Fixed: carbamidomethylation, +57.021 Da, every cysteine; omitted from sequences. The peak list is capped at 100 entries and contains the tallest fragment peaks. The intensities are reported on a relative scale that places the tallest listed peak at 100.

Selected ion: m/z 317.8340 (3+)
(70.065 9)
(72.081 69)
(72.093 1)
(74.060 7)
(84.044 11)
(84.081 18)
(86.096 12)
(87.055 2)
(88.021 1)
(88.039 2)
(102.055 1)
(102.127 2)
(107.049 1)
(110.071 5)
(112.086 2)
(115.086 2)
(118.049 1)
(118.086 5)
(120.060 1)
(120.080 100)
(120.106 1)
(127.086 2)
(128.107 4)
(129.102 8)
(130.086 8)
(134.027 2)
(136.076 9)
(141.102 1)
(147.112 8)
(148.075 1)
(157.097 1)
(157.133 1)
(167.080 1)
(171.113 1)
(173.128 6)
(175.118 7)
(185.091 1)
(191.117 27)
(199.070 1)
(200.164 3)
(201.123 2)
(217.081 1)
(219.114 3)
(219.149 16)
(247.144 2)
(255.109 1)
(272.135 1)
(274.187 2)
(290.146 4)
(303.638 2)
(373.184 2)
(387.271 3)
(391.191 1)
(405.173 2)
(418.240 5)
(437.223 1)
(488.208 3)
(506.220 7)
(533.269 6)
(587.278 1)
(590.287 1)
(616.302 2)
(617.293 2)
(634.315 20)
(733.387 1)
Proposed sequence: AFVTDRDK (99%)
Formula: C41H66N12O14
Calculated monoisotopic mass: 950.4821 Da
Mass error: -2.1 ppm
Intensity explained: 74%
Neutral mass: 950.480 Da
Ions assigned: 72.081 is V immonium, 74.060 is y1++, 84.081 is K-NH3 immonium, 88.039 is D immonium, 112.086 is R-NH3 immonium, 120.080 is F immonium, 129.102 is y1-H2O, 130.086 is y1-NH3, 147.112 is y1, 173.128 is internal VT-CO, 191.117 is a2, 199.070 is internal TD-H2O, 201.123 is internal VT, 217.081 is internal TD, 219.114 is b2, 219.149 is internal FV-CO, 247.144 is internal FV, 272.135 is internal DR, 373.184 is internal TDR, 418.240 is y3, 488.208 is internal TDRD, 533.269 is y4, 616.302 is y5-H2O, 617.293 is y5-NH3, 634.315 is y5, 733.387 is y6

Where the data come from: Organisms in this study: Caenorhabditis elegans and Homo sapiens. The digestion used trypsin. Instrument: Q Exactive HF, HCD.